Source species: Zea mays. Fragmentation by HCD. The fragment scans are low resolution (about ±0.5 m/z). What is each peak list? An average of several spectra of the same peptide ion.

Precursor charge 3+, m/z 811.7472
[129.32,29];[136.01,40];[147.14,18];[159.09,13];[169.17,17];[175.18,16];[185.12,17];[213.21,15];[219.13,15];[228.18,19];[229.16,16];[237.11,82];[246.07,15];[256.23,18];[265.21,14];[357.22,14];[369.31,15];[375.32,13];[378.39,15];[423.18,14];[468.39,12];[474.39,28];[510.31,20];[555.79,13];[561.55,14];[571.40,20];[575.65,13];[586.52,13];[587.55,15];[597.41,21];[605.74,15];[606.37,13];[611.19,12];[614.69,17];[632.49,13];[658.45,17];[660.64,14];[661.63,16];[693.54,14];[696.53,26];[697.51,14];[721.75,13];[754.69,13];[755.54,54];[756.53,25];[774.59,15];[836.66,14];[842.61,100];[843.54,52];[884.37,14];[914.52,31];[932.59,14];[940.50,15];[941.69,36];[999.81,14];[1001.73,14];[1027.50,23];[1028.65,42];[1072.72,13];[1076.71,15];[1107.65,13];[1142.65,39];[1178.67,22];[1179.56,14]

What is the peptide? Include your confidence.
TYPGMHSWFALNSVSPAIVEVK
Match confidence: 0.99

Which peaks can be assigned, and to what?
136.01  imm(Y)
147.14  y1
159.09  imm(W)
237.11  a2
265.21  b2
375.32  y3
378.39  y7 2+
474.39  y4
587.55  y5
658.45  y6
755.54  y7
756.53  y7 isotope
842.61  y8
843.54  y8 isotope
941.69  y9
1028.65  y10
1107.65  b9
1142.65  y11
1178.67  b10
1179.56  b10 isotope

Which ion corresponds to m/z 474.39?
m/z 474.39 is assigned as y4, that is, the last 4 residues (VEVK), charge 1+.

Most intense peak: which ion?
The annotation at m/z 842.61 is y8, which stands for the last 8 residues (SPAIVEVK), charge 1+.

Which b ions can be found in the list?
b2, b9 and b10.

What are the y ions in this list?
y1, y3, y4, y5, y6, y7, y8, y9, y10 and y11.